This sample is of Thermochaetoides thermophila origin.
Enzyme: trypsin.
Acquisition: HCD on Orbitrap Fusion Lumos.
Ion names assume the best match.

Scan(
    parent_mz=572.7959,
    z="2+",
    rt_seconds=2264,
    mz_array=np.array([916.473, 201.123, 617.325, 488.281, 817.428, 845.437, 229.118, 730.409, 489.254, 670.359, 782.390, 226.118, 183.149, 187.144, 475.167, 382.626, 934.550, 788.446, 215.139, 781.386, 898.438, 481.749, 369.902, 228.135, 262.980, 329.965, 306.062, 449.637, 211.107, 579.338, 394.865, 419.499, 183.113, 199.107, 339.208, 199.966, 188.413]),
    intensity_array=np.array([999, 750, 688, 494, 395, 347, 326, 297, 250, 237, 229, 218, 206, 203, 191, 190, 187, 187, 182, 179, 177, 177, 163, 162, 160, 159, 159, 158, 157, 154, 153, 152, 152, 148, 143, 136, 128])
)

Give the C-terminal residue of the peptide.
R, arginine.

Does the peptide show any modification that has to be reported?
Negative.

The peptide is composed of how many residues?
10 residues long.

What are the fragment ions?
y(4) 488.281
y(5) +E 617.325
y(6) +L 730.409
y(7) +D 845.437
y(8) +A 916.473
b(2) +EV 229.118
b(2)-H2O 211.107
a(2) 201.123

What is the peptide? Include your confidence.
EVADLEEALR
Match probability: 99%

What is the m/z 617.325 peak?
Ion: y(5). m/z: 617.325. Corresponds to the last 5 residues (EEALR), charge 1+.

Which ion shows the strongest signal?
m/z 916.473 is labelled y(8), which refers to the last 8 residues (ADLEEALR), charge 1+.

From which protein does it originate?
Uncharacterized protein (CTHT_0011900, G0S106, Chaetomium thermophilum), residues 559 to 568.